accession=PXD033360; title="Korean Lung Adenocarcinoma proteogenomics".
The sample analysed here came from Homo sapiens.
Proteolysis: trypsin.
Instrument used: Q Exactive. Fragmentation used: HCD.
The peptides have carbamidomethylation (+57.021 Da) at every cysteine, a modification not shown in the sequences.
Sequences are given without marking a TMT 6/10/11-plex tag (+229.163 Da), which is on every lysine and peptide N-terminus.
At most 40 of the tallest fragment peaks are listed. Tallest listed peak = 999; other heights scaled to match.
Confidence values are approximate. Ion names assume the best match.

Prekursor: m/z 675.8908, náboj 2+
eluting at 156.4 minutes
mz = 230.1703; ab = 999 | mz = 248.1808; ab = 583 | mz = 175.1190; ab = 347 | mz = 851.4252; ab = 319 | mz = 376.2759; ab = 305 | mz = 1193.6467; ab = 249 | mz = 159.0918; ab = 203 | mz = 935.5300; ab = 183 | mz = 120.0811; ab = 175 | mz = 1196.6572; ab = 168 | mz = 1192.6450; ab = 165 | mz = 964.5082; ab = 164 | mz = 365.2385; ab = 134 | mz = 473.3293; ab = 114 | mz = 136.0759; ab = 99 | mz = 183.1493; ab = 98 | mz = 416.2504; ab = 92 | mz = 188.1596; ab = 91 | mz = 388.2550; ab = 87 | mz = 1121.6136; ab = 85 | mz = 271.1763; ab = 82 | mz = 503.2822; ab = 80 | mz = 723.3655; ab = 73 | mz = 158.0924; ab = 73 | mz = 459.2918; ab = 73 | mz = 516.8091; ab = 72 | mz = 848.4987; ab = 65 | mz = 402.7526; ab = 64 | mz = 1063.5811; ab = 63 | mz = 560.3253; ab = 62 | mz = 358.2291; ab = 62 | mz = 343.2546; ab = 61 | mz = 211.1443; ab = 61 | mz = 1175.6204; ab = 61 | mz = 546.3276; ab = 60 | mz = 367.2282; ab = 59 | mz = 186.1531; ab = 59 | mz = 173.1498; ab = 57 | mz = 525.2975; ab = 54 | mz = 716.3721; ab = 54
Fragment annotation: y1 +R (175.1190), y8 (848.4987), y9 +S (935.5300), b1 +W (416.2504), b2 +S (503.2822), b4 +YG (723.3655), b6 +AG (851.4252), b7 +I (964.5082), b8 +V (1063.5811), y1-NH3 (158.0924), y2-NH3 (271.1763), a1 (388.2550), Imm-Y (136.0759), Imm-W (159.0918), whole tag (230.1703)
Putative IDs:
- WSYGAGIVLR | 0.99
Modified residues: only the fixed ones | Calculated mass: 1349.7659 Da | Explained intensity: 49% | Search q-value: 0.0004 | Organism: Homo sapiens